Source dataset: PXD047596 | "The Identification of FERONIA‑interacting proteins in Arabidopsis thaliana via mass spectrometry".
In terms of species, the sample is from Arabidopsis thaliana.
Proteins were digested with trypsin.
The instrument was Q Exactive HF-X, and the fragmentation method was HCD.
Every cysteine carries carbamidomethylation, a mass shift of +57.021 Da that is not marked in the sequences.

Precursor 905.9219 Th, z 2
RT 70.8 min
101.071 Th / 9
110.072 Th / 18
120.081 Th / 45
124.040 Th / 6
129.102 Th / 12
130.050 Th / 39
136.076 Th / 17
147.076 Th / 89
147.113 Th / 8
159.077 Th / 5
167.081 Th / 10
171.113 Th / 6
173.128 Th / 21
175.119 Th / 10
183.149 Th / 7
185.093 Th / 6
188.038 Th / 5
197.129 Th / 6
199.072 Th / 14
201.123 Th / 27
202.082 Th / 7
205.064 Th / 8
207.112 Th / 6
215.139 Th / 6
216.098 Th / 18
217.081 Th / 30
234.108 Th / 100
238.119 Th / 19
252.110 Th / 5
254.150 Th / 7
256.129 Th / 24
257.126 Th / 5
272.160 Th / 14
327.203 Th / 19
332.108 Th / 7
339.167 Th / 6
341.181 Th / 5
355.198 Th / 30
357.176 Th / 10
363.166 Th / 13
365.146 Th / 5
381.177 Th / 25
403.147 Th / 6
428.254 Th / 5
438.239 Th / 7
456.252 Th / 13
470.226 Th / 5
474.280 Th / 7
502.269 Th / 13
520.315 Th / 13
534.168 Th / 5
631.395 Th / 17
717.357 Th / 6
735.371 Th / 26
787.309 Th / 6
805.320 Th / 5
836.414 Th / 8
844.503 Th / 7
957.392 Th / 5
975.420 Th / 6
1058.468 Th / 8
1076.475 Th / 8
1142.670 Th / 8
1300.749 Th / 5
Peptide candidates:
1. SLASEDSDGLTPSAVFSQ	good
Theoretical neutral mass: 1809.8269 Da
Backbone bonds with an ion: 8 of 17
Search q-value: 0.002
Termini: one end was not made by the enzyme
Fragment annotation: 101.071 -> Q immonium, 120.081 -> F immonium, 130.050 -> y1-NH3+, 147.076 -> y1+, 159.077 -> AS internal, 167.081 -> PS-H2O internal, 171.113 -> GL internal, 173.128 -> a2+, 185.093 -> PS internal, 197.129 -> LT-H2O internal, 201.123 -> b2+, 215.139 -> LT internal, 216.098 -> y2-H2O+, 217.081 -> y2-NH3+, 234.108 -> y2+, 238.119 -> PSA-H2O internal, 254.150 -> b3-H2O+, 256.129 -> PSA internal, 272.160 -> b3+, 332.108 -> SED internal, 341.181 -> b4-H2O+, 355.198 -> PSAV internal, 357.176 -> TPSA internal, 363.166 -> y3-H2O+, 381.177 -> y3+, 403.147 -> ASED internal, 470.226 -> b5-H2O+, 502.269 -> PSAVF internal, 717.357 -> y7-H2O+, 735.371 -> y7+, 787.309 -> b8-H2O+, 805.320 -> b8+, 836.414 -> y8+, 975.420 -> b10+, 1058.468 -> b11-H2O+, 1076.475 -> b11+